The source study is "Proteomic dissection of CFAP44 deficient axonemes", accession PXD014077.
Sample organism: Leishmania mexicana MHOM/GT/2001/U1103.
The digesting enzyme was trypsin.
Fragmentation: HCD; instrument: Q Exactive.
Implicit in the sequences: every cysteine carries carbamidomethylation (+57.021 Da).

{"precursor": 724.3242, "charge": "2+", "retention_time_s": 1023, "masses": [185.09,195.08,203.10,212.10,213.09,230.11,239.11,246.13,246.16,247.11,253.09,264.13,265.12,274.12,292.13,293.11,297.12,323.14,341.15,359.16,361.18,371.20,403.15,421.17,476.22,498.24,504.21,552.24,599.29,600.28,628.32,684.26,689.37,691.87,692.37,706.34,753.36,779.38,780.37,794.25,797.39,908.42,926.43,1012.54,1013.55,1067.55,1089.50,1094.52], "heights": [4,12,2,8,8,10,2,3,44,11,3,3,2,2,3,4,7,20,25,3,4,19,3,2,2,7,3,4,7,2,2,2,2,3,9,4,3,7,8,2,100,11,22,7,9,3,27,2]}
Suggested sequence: ETQYEPTTHDAR (prob. 0.99)
Chemical formula: C60H90N18O24 | Precursor mass error: -2.5 ppm | Matched intensity: 71% | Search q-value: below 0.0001 | Protein match: Ubiquitin-like domain-containing protein (LMXM_30_0740, E9B1M5) | Taxon: Leishmania mexicana | Stretches of unproven order: E1-Q3, P6-T7, A11-R12
What each peak is: 203.10 = a2, 212.10 = int. TQ-H2O, 213.09 = b2-H2O, 230.11 = int. TQ, 239.11 = int. TH, 246.16 = y2, 253.09 = int. HD, 264.13 = int. QY-CO, 265.12 = int. YE-CO, 292.13 = int. QY, 293.11 = int. YE, 341.15 = b3-H2O, 359.16 = b3, 361.18 = y3, 421.17 = int. QYE, 498.24 = y4, 504.21 = b4-H2O, 552.24 = int. PTTHD, 599.29 = y5, 600.28 = y10-H2O++, 779.38 = y7-H2O, 780.37 = y7-NH3, 797.39 = y7, 908.42 = y8-H2O, 926.43 = y8, 1089.50 = y9